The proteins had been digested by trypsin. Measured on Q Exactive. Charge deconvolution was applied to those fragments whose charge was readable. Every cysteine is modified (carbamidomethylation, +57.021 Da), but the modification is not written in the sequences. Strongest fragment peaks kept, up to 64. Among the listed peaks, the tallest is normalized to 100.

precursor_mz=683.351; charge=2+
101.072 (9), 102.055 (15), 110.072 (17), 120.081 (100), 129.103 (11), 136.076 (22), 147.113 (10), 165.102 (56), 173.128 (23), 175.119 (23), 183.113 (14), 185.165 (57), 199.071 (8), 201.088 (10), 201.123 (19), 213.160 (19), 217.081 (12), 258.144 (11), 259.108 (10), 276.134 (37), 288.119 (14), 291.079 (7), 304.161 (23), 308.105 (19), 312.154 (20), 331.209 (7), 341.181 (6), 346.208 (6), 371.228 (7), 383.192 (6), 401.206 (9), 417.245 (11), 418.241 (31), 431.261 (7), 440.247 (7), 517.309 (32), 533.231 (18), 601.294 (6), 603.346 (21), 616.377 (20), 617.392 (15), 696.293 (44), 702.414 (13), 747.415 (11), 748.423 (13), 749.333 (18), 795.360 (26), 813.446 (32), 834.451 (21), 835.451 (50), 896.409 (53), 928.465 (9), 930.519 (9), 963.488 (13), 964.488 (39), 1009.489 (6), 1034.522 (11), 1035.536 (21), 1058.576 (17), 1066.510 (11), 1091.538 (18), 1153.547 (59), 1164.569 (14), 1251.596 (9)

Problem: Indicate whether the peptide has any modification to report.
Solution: None.

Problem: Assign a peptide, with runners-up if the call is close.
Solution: LVSGLTVYGGDER [0.99]

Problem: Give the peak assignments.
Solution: y11 = 1153.547 | a2 = 185.165 | y8 = 896.409 | y6 = 696.293 | y7 = 795.360 | y2 = 304.161 | y1 = 175.119 | imm Y = 136.076 | b2 = 213.160 | y5 = 533.231 | imm E = 102.055 | y10 = 1066.510 | int(SGL) = 258.144 | int(GLTV) = 371.228 | y9 = 1009.489

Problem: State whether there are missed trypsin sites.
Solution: Missed cleavages: none.